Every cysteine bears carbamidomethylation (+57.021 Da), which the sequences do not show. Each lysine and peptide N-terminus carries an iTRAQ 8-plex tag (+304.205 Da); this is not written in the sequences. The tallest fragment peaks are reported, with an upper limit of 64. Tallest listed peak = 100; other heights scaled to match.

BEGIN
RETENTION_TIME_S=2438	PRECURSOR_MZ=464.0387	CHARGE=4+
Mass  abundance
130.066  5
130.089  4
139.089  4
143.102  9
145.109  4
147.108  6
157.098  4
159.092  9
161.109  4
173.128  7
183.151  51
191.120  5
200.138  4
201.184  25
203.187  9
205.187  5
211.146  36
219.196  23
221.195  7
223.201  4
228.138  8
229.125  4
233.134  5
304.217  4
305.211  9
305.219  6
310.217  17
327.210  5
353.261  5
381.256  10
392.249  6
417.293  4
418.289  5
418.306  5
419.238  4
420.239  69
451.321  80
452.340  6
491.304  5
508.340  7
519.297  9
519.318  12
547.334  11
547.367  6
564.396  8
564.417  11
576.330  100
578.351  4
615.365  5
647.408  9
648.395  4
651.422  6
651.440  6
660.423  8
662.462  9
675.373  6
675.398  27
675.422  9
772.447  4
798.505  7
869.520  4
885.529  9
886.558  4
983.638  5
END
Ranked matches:
1) DVGVPLVAFSLK - 0.99
Modified residues: only the fixed ones
Molecular formula: C73[13C]14H145N19[15N]2O22
Calculated monoisotopic mass: 1852.1283 Da
Error: -1.4 ppm
Bonds covered: 10 of 11
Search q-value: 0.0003
Neutral mass: 1852.126 Da
Order not shown by the fragments: V7-A8
Fragment matches: 451.321 y(1); 564.396 y(2); 651.440 y(3); 798.505 y(4); 420.239 b(1); 519.318 b(2); 576.330 b(3); 675.398 b(4); 772.447 b(5); 885.529 b(6); 547.367 y(2)-NH3; 392.249 a(1); 491.304 a(2); 647.408 a(4); 157.098 internal VG; 183.151 internal PL-CO; 211.146 internal PL; 305.211 cleaved tag

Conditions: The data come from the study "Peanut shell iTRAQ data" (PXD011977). Origin (species): Arachis hypogaea. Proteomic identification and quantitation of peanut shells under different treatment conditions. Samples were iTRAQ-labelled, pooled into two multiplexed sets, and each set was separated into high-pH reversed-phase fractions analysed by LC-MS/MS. Experimental condition: run type: fraction series; material: shell; extract: high-pH reversed-phase peptide fraction; itraq channels: mixed treatment conditions. Protein cleavage by trypsin. Measured on TripleTOF 5600.